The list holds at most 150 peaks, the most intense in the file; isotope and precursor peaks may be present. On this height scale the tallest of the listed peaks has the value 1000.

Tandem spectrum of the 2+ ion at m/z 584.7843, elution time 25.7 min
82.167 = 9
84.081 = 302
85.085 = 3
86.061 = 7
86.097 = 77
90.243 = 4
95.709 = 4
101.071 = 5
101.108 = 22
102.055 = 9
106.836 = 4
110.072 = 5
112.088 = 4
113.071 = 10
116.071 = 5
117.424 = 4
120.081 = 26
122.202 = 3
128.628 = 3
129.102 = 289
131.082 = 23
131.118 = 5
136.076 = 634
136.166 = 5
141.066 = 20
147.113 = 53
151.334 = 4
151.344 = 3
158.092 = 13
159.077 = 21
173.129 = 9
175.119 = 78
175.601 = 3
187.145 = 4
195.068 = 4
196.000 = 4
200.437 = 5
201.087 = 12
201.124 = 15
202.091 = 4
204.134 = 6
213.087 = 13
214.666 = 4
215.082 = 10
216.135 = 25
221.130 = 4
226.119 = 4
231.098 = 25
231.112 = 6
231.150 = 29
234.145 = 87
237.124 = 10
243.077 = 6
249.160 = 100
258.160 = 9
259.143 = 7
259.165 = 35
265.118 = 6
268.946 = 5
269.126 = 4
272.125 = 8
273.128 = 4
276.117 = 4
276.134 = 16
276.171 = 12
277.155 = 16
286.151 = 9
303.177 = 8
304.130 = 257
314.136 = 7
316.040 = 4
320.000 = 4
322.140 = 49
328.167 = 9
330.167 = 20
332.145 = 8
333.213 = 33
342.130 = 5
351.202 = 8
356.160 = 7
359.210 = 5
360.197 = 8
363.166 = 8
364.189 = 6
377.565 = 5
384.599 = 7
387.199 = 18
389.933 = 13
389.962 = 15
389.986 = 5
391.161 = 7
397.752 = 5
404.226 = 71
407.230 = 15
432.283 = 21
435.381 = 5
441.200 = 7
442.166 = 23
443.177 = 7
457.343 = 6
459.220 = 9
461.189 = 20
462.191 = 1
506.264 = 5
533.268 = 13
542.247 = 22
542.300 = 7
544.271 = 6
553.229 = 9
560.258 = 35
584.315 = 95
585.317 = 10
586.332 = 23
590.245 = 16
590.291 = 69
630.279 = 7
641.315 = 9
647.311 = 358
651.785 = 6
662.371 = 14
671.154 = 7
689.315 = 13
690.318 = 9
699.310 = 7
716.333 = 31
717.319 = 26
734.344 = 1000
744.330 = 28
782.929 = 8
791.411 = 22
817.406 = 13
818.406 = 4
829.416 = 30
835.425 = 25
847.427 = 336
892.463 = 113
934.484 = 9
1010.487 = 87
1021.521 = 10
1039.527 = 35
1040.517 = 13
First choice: GTYLSGGETQR (very high)
PTMs: none
Monoisotopic mass: 1167.5520 Da
Precursor error: +1.7 ppm
Backbone bonds with an ion: 9 of 10
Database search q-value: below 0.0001
Observed mass: 1167.554 Da
Assigned peaks: Imm-L/I = 86.097, Imm-Q = 101.071, Imm-E = 102.055, Imm-R-NH3 = 112.088, a_2 = 131.082, Imm-Y = 136.076, b_2-H2O = 141.066, y_1-NH3 = 158.092, b_2 = 159.077, int. LS-CO = 173.129, y_1 = 175.119, int. LS = 201.124, int. ET-H2O = 213.087, int. ET = 231.098, int. TY-CO = 237.124, int. YL-CO = 249.160, int. TY = 265.118, int. YL = 277.155, y_2-NH3 = 286.151, y_2 = 303.177, b_3-H2O = 304.130, b_3 = 322.140, int. YLS = 364.189, y_3-NH3 = 387.199, y_3 = 404.226, y_4 = 533.268, y_5 = 590.291, y_6-NH3 = 630.279, y_6 = 647.311, y_7-H2O = 716.333, y_7-NH3 = 717.319, y_7 = 734.344, y_8-H2O = 829.416, y_8 = 847.427, y_9 = 1010.487
Further peaks fit a co-eluting peptide: KFTETEVVSK/2 at m/z 584.32, with y_1 = 147.113, y_2 = 234.145, b_2 = 276.171, y_3 = 333.213, y_4 = 432.283, b_4 = 506.264, y_6 = 662.371, y_7 = 791.411, b_7 = 835.425, y_8 = 892.463, b_8 = 934.484, b_9 = 1021.521, y_9 = 1039.527

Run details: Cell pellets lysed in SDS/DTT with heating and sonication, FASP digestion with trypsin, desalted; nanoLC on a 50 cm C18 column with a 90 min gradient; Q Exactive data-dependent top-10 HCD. Sample details: organism: Treponema phagedenis; material: cell pellet. Digestion enzyme: trypsin. The instrument used was Q Exactive.